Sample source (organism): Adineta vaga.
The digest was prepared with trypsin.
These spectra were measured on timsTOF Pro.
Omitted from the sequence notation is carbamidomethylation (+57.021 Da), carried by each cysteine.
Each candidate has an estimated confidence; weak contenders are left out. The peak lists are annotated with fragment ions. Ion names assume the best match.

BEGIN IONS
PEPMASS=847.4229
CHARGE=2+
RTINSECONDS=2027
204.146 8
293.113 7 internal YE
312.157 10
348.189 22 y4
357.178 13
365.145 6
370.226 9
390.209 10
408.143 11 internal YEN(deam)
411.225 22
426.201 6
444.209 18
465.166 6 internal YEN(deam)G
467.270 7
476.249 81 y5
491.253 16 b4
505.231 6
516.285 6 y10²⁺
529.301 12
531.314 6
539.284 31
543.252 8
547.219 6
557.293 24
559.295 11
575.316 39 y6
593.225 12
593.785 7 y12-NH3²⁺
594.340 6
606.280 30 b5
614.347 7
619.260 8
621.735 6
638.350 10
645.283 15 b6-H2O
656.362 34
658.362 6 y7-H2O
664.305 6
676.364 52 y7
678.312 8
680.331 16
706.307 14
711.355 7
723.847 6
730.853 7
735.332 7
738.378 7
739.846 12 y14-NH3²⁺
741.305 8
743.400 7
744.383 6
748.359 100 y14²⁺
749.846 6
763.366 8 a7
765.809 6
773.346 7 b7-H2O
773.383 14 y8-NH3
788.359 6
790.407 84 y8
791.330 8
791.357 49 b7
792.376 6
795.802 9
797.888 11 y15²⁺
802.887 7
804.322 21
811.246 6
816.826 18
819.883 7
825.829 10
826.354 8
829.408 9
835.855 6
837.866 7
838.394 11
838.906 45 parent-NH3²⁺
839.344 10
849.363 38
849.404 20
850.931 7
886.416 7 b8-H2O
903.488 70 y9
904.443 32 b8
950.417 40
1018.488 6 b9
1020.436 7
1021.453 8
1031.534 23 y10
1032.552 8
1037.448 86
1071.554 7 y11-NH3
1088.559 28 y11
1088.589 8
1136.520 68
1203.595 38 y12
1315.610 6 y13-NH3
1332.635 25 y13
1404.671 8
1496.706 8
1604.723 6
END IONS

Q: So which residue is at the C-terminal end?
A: Lysine (K)

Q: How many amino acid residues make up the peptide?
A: The peptide has 16 residues.

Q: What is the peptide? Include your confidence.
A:
#1 VVYEN(deam)GQLNTVQGSGK 99%

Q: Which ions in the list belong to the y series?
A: y4, y5, y6, y7, y8, y9, y10, y11, y12, y13, y14 and y15.

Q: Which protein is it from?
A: dihydropyrimidinase (EDS130_LOCUS8408, A0A814XUX6, Adineta ricciae), residues 528 to 543; it is shared, with other genes numbering 1.

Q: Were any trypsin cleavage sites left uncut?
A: No.

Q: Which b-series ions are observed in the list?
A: b4, b5, b7, b8 and b9.